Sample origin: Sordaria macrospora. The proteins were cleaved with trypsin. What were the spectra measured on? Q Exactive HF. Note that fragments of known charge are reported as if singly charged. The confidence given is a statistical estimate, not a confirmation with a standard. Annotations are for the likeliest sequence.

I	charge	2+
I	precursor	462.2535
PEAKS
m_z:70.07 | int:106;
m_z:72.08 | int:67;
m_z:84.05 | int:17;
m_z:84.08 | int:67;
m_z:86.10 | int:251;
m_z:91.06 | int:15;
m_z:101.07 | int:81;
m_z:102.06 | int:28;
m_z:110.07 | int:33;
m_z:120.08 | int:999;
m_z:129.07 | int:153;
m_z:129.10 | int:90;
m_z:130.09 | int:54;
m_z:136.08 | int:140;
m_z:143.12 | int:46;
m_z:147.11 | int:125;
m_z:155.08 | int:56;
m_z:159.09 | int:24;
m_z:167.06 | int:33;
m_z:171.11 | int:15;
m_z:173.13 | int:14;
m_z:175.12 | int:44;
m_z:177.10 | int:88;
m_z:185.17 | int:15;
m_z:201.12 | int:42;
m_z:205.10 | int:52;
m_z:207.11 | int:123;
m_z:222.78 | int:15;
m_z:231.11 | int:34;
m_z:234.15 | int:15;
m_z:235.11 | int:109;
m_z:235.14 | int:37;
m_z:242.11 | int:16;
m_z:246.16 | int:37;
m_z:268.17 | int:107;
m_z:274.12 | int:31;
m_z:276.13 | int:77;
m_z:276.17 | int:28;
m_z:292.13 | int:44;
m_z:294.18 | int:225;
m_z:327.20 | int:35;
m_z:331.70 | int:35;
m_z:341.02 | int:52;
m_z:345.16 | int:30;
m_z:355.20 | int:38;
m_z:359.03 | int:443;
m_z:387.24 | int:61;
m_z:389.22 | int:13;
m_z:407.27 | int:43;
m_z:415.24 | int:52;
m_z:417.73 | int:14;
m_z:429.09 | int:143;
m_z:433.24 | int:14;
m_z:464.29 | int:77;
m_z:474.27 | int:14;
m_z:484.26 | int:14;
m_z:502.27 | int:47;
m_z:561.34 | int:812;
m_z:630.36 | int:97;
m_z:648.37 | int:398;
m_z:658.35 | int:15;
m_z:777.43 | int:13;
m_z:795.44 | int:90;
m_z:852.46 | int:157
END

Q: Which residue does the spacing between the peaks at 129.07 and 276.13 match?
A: Delta = 147.06; match: phenylalanine (F) (residue mass 147.07).

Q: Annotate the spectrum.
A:
y1 147.11
y2 294.18
y3 407.27
y4 464.29
y5 561.34
y6 648.37
y7 795.44
y8 852.46
b2 129.07
b3 276.13
y1-18 129.10
y1-17 130.09
y2-18 276.17
y6-18 630.36
y7-18 777.43
y7-18^2 389.22
y8-18^2 417.73
b4-18 345.16
a2 101.07
internal GL-28 143.12
internal PG 155.08
internal GL 171.11
internal GF-28 177.10
internal GF 205.10
internal FS-28 207.11
internal FS 235.11
internal SPG 242.11
internal PGL 268.17
internal GFS-18 274.12
internal GFS 292.13
internal SPGL 355.20
internal PGLF 415.24
immonium P 70.07
immonium K-17 84.08
immonium L/I 86.10
immonium F 120.08

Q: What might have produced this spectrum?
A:
* AGFSPGLFK (prob. 0.99)

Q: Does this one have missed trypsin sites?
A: No missed cleavages.

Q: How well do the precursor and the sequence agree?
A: Theory gives m/z 462.2529; the error is then +1.3 ppm.

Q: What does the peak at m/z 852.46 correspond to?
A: The identity of the m/z 852.46 peak is y8: the last 8 residues (GFSPGLFK), charge 1+.